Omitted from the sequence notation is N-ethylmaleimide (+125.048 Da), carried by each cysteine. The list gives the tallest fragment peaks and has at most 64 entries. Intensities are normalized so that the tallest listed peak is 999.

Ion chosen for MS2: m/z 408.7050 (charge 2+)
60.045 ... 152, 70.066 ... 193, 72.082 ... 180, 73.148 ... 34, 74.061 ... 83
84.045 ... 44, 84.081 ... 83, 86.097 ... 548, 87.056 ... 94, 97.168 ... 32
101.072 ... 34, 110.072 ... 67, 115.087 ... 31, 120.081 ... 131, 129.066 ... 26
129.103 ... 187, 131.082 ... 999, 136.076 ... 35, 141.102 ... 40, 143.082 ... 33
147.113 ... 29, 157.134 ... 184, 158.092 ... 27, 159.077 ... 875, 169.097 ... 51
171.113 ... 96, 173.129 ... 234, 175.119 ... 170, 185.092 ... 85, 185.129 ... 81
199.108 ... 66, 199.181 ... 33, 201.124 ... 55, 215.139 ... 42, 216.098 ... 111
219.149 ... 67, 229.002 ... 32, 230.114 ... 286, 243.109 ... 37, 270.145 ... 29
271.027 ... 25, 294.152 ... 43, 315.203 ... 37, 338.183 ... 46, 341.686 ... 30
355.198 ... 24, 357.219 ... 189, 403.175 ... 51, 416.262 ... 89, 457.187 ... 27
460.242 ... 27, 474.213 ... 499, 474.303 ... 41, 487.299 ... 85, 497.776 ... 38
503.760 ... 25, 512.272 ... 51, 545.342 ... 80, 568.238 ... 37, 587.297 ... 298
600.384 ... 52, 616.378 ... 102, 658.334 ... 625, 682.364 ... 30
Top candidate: SAAIACR
ID confidence: near certain
Lower-ranked matches: none found
Chemical formula: C33H57N11O11S
Calculated mass: 815.3960 Da
Bonds covered: 5 of 6
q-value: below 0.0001
Taxon: Drosophila melanogaster
Residues the ladder does not order: S1-A2
Fragment assignments:
| m/z | ion |
|---|---|
| 175.119 | y1+ |
| 403.175 | y2+ |
| 474.213 | y3+ |
| 587.297 | y4+ |
| 294.152 | y4++ |
| 658.334 | y5+ |
| 159.077 | b2+ |
| 230.114 | b3+ |
| 158.092 | y1-NH3+ |
| 457.187 | y3-NH3+ |
| 60.045 | a1+ |
| 131.082 | a2+ |
| 115.087 | AA-CO internal |
| 143.082 | AA internal |
| 157.134 | AI-CO internal |
| 185.129 | AI internal |
| 86.097 | imm. L/I |

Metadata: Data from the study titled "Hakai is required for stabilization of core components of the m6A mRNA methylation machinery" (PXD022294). Derived from Drosophila melanogaster. Conditions of this sample: strain: S2R+; material: cells; genotype: control knockdown (lacZ dsRNA). Proteins were proteolysed with trypsin. Setup: Q Exactive Plus, HCD.